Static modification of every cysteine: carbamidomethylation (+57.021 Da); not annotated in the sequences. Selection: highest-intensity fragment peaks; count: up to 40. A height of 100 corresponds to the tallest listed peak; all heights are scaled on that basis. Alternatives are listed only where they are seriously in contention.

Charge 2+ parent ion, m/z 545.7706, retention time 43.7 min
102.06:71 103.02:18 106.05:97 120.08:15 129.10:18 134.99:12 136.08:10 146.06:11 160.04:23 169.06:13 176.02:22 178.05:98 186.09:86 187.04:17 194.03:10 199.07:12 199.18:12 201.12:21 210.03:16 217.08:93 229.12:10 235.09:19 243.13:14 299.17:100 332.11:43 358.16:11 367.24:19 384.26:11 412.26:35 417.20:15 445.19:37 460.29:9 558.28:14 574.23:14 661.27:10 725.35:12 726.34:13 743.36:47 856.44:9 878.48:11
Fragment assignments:
106.05  y1
235.09  y2
186.09  b2
299.17  b3
412.26  b4
743.36  b7
856.44  b8
217.08  y2-H2O
445.19  y4-H2O
574.23  y5-H2O
661.27  y6-H2O
169.06  b2-NH3
725.35  b7-H2O
726.34  b7-NH3
384.26  a4
201.12  internal IS
229.12  internal DI
243.13  internal IE
332.11  internal SED
358.16  internal EDI
102.06  imm E
Candidates, best first: {"ANLISEDIES": "confident"}
Mods: none; Precursor error: +7.0 ppm; Share of listed intensity explained: 68%; Backbone bonds with an ion: 6 of 9; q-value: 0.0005; Measured neutral mass: 1089.527 Da; Termini: one end was not made by the enzyme; Order taken from the database: A1-N2, S5-D7

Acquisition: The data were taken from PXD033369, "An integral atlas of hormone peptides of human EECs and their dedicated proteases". The sample is from Homo sapiens. Lysates: urea lysis, methanol/chloroform peptide extraction; supernatants acidified. Reduction/alkylation, Oasis HLB SPE. Nano-LC C18 (Poroshell 50 cm), 95 min gradient, Orbitrap Exploris 480 DDA, stepped HCD. Sample details: genotype: PCSK2 knockout. Proteolysis was carried out with trypsin. Acquisition was done on Orbitrap Exploris 480.